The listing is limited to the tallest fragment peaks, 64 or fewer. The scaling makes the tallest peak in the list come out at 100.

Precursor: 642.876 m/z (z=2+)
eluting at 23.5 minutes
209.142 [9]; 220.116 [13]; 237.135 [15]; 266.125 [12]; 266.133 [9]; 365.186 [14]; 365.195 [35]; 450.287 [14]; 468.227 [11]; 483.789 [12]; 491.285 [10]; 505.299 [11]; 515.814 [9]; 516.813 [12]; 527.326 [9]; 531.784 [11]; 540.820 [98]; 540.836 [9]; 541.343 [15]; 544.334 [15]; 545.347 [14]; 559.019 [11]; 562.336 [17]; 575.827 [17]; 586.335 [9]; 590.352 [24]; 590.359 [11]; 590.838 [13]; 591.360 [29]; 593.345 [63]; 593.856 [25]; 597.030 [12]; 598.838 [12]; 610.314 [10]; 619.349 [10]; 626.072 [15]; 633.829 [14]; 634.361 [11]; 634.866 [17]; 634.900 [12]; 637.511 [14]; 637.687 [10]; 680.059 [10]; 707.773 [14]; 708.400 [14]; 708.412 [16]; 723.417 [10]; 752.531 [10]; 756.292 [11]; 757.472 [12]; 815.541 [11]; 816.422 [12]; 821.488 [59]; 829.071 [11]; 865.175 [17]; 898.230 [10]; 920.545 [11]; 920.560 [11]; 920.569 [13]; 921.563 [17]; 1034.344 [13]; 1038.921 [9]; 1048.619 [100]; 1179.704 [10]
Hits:
#1 VHQVLYRALVS (confidence 0.99)
Chemical formula: C59H97N17O15; Share of listed intensity explained: 44%; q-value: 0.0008; Protein: Thiosulfate sulfurtransferase (Tst, P52196); Position in protein: 2-12; Organism: Mus musculus; Order not fixed by the main ion series: R7-L9
Interpreted peaks: a2 = 209.142 | b2 = 237.135 | internal HQ = 266.125 | b3 = 365.195 | y9-H2O^2 = 515.814 | y5-H2O = 527.326 | b9^2 = 540.820 | y5 = 545.347 | b10^2 = 590.352 | y10^2 = 593.345 | prec-NH3^2 = 634.361 | y6 = 708.400 | y7 = 821.488 | y8 = 920.560 | y9 = 1048.619 | b10 = 1179.704

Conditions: Organism(s): Mus musculus. Sample details: material: liver; extract: endogenous peptide extract. Was there a digestion step? No, the peptides were measured without protease treatment. Instrument used: timsTOF HT.